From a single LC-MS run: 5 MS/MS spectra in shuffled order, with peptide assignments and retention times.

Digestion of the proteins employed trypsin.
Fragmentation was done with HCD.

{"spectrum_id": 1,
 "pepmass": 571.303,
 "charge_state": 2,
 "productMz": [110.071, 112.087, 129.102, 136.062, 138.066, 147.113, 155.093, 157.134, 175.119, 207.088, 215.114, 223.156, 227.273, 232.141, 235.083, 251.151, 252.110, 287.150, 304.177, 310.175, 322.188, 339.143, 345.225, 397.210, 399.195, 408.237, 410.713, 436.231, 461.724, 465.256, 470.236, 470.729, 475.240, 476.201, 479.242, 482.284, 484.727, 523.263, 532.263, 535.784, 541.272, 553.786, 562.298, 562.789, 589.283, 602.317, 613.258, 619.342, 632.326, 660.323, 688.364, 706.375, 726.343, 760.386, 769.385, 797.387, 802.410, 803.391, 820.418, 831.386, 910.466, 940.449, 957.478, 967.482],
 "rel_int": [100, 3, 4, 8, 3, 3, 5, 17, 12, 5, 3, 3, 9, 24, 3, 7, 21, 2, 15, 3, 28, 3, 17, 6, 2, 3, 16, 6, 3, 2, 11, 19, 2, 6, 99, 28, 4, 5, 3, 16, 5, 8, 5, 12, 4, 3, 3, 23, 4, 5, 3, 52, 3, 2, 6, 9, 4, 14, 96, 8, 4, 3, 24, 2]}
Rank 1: ALHNSHHIGR (99%)
Fragment matches:
imm. H: 110.071
imm. R-NH3: 112.087
a2: 157.134
y1: 175.119
y2-NH3: 215.114
int. LH-CO: 223.156
y2: 232.141
int. LH: 251.151
int. HN: 252.110
b3-H2O: 304.177
y5++: 310.175
b3: 322.188
int. HNS: 339.143
y3: 345.225
b7++: 399.195
a4: 408.237
y7++: 410.713
b4: 436.231
y4-NH3: 465.256
y8-H2O++: 470.236
y8-NH3++: 470.729
b9-H2O++: 475.240
int. HNSH: 476.201
y8++: 479.242
y4: 482.284
b5: 523.263
y9++: 535.784
precursor-H2O++: 562.298
precursor-NH3++: 562.789
y5-NH3: 602.317
y5: 619.342
a6: 632.326
b6: 660.323
y6-H2O: 688.364
y6: 706.375
a7: 769.385
b7: 797.387
y7-H2O: 802.410
y7-NH3: 803.391
y7: 820.418
b8: 910.466
y8-NH3: 940.449
y8: 957.478
b9: 967.482
Recorded at 0.6 min

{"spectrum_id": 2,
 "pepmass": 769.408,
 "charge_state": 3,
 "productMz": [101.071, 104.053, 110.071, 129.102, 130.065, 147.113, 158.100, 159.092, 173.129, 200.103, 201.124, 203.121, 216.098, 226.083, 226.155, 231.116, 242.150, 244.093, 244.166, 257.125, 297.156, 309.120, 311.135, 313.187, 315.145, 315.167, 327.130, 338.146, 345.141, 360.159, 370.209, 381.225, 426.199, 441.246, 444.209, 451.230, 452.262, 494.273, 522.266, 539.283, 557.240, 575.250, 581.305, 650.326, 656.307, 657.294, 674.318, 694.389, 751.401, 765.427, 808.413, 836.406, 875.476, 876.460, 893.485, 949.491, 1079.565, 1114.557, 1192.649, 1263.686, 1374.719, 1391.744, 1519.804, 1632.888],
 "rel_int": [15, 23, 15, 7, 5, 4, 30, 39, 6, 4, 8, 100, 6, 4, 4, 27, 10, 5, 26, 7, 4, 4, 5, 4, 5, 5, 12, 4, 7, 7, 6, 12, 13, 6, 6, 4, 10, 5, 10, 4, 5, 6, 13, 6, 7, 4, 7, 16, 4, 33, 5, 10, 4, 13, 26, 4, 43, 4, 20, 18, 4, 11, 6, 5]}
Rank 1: MVENTVLQQALWQALEAHPK (99%)
Fragment matches:
imm. Q: 101.071
imm. M: 104.053
imm. H: 110.071
y1-H2O: 129.102
y1: 147.113
imm. W: 159.092
int. TV-CO: 173.129
int. QA: 200.103
int. TV: 201.124
a2: 203.121
int. NT: 216.098
int. EN-H2O: 226.083
y2-H2O: 226.155
b2: 231.116
int. LQ: 242.150
int. EN: 244.093
y2: 244.166
int. QQ: 257.125
int. NTV-H2O: 297.156
int. QAL: 313.187
int. WQ: 315.145
int. NTV: 315.167
int. ENT-H2O: 327.130
int. EAH: 338.146
int. ENT: 345.141
b3: 360.159
int. LQQ: 370.209
y3: 381.225
int. LQQA: 441.246
int. VENT: 444.209
int. LEAH: 451.230
y4: 452.262
b5-H2O: 557.240
b5: 575.250
y5: 581.305
b6-H2O: 656.307
b6-NH3: 657.294
b6: 674.318
y6: 694.389
y13-H2O++: 751.401
y7: 765.427
y8-H2O: 875.476
y8-NH3: 876.460
y8: 893.485
y9: 1079.565
b10: 1114.557
y10: 1192.649
y11: 1263.686
y12-NH3: 1374.719
y12: 1391.744
y13: 1519.804
y14: 1632.888
Recorded at 70.3 min

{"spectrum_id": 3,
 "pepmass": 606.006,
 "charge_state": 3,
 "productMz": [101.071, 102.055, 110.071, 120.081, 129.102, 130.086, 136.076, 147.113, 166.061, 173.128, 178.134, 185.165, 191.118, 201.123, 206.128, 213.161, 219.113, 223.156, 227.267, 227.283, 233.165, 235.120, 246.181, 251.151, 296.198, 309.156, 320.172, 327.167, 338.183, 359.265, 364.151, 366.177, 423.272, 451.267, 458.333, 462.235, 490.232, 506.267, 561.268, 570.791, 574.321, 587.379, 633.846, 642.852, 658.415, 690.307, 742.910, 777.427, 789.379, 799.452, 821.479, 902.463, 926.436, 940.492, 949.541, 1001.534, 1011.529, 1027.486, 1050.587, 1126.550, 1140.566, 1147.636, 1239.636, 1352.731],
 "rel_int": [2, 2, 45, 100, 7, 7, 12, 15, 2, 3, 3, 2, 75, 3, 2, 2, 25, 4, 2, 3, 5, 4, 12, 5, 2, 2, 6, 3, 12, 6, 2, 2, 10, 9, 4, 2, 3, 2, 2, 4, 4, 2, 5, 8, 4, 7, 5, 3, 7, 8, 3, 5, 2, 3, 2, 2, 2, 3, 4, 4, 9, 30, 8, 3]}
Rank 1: AFLSLHPTQYAEVLVK (99%)
Fragment matches:
imm. Q: 101.071
imm. E: 102.055
imm. H: 110.071
imm. F: 120.081
y1-H2O: 129.102
y1-NH3: 130.086
imm. Y: 136.076
y1: 147.113
int. LS-CO: 173.128
int. VL-CO: 185.165
a2: 191.118
int. LS: 201.123
int. VL: 213.161
b2: 219.113
int. LH-CO: 223.156
int. HP: 235.120
y2: 246.181
int. LH: 251.151
int. PTQ-H2O: 309.156
int. SLH-H2O: 320.172
int. PTQ: 327.167
int. SLH: 338.183
y3: 359.265
int. YAE: 364.151
int. LSLH: 451.267
y4: 458.333
int. PTQY: 490.232
int. PTQYA: 561.268
b10-H2O++: 570.791
y10++: 574.321
y5: 587.379
y11-H2O++: 633.846
y11++: 642.852
y6: 658.415
int. PTQYAE: 690.307
y13++: 742.910
y14++: 799.452
y7: 821.479
y8: 949.541
y9: 1050.587
y10: 1147.636
Recorded at 54.6 min

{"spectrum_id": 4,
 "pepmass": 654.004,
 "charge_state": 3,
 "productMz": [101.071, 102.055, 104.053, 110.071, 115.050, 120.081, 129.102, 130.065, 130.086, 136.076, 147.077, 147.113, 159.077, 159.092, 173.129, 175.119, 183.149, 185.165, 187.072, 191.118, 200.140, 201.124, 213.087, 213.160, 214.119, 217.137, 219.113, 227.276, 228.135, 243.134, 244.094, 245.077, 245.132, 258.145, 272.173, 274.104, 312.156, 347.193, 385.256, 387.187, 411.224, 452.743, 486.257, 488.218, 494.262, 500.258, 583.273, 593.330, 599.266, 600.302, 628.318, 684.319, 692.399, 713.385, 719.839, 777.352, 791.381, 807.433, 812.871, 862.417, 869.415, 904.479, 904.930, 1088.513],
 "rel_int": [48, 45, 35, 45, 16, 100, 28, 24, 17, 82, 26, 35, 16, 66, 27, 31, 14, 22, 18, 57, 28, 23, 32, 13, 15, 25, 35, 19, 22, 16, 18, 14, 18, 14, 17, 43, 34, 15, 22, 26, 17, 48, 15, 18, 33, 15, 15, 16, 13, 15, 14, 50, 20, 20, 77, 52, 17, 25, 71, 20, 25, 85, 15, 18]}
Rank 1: SGEIVNIEDVPDVVFAEK (99%)
Fragment matches:
imm. E: 102.055
imm. F: 120.081
y1-H2O: 129.102
y1-NH3: 130.086
y1: 147.113
y2-H2O: 258.145
b3: 274.104
int. DVP: 312.156
y3: 347.193
b4: 387.187
int. VPDV: 411.224
y8++: 452.743
b5: 486.257
y4: 494.262
b6-NH3: 583.273
y5: 593.330
b6: 600.302
y6: 692.399
b7: 713.385
y7: 807.433
y8: 904.479
Recorded at 71.2 min

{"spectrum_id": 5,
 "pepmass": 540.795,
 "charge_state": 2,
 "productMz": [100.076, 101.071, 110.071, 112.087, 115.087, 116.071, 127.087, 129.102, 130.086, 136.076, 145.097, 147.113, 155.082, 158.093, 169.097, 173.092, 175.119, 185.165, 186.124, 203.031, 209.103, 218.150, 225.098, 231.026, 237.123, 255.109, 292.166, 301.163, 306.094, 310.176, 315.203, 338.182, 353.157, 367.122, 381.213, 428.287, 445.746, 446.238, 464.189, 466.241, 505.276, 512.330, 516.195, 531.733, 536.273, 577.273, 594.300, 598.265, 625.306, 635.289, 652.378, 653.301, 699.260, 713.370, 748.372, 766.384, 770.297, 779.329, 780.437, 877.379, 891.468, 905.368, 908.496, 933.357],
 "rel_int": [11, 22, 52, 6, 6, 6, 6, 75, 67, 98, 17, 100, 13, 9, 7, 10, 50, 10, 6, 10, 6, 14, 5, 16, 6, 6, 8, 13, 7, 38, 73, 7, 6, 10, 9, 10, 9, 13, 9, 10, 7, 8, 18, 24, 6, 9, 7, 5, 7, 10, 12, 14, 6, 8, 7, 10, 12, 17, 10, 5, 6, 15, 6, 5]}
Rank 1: ATQQSHIPAK (99%)
Fragment matches:
imm. Q: 101.071
imm. H: 110.071
y1-H2O: 129.102
y1-NH3: 130.086
a2: 145.097
y1: 147.113
b2-H2O: 155.082
int. PA: 169.097
b2: 173.092
y2: 218.150
int. SH: 225.098
y3: 315.203
int. SHI: 338.182
int. QSH: 353.157
y4: 428.287
y8-H2O++: 445.746
y8-NH3++: 446.238
int. QSHI: 466.241
y9++: 505.276
a6: 625.306
b6-H2O: 635.289
y6: 652.378
b6: 653.301
b7-H2O: 748.372
b7: 766.384
y7: 780.437
y8-NH3: 891.468
y8: 908.496
Recorded at 6.8 min